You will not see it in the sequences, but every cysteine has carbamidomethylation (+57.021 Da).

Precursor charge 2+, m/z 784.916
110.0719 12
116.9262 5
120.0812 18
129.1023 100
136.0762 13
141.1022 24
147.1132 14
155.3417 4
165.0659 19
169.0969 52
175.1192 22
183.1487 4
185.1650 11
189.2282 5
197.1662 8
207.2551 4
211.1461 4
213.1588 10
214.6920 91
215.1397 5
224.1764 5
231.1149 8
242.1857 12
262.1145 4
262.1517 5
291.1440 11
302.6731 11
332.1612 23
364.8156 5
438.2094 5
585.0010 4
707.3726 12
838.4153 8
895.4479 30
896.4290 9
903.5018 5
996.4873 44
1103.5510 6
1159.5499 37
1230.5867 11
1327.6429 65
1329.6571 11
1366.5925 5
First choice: KLPAYTGMAQFVSR [firm]
Share of listed intensity explained: 40%; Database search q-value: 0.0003; Observed mass: 1567.817 Da; Order taken from the database: K1-L2, A9-V12
Labelled peaks:
175.1192	y1 +R
262.1517	y2 +S
707.3726	y6
838.4153	y7 +M
895.4479	y8 +G
996.4873	y9 +T
1159.5499	y10 +Y
1230.5867	y11 +A
1327.6429	y12 +P
242.1857	b2 +KL
224.1764	b2-18
332.1612	internal-PAY
120.0812	imm F
136.0762	imm Y

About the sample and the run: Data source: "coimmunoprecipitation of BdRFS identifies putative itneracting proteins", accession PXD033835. The sample analysed here came from Brachypodium distachyon. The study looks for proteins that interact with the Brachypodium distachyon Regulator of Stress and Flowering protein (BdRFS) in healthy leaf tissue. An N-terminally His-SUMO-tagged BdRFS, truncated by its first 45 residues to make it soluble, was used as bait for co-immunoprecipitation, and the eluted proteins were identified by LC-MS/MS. Experimental condition: material: leaf; health: healthy; extract: co-immunoprecipitation eluate, in-gel trypsin digest. Digestion was done with trypsin. Instrument: Q Exactive HF. Fragments with a clear isotope pattern were recalculated as singly charged ions.